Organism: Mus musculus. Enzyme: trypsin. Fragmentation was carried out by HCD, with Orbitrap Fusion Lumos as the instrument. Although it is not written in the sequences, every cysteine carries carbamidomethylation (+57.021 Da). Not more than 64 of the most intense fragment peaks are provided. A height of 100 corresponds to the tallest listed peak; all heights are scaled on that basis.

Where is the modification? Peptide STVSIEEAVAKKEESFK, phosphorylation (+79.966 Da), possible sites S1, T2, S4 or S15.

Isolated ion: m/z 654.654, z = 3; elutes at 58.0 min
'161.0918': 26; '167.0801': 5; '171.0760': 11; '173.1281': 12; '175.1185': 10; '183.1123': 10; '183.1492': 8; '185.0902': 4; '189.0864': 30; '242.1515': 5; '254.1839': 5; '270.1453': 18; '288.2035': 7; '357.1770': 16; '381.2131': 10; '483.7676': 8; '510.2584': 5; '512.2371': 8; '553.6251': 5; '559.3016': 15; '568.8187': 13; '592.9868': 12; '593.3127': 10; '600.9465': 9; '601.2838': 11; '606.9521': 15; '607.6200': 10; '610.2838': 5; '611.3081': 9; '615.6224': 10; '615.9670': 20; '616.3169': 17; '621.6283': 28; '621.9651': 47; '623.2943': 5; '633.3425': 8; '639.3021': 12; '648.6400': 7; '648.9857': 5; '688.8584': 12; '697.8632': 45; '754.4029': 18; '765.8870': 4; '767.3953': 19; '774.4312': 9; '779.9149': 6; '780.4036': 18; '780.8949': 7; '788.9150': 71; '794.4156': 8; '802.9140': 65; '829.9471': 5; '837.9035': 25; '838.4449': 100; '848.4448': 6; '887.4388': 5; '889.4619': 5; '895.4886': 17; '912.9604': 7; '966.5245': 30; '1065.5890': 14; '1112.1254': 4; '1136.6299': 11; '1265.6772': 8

It sits on S4: STVS(+79.97)IEEAVAKKEESFK. Placement on S4 fits b2 at 189.0864, y14++ at 837.9035 and y15++ at 887.4388; placement on T2 does not. Looking at b2 at 189.0864, y14++ at 837.9035 and y15++ at 887.4388, the match is with S4, not with S1. Fits S4, not S15: y12++ at 697.8632, y6 at 767.3953 and y8 at 966.5245.

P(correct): 0.99
Peak labels: 161.0918 -> a2 | 171.0760 -> b2-H2O | 189.0864 -> b2 | 242.1515 -> internal AVA | 270.1453 -> b3-H2O | 357.1770 -> b4-H3PO4 | 381.2131 -> y3 | 483.7676 -> y8++ | 510.2584 -> y4 | 568.8187 -> y10++ | 633.3425 -> y11++ | 639.3021 -> y5 | 648.9857 -> parent-NH3+++ | 688.8584 -> y12-H2O++ | 697.8632 -> y12++ | 754.4029 -> y13++ | 767.3953 -> y6 | 788.9150 -> y14-H3PO4++ | 837.9035 -> y14++ | 838.4449 -> y15-H3PO4++ | 887.4388 -> y15++ | 895.4886 -> y7 | 966.5245 -> y8 | 1065.5890 -> y9 | 1136.6299 -> y10 | 1265.6772 -> y11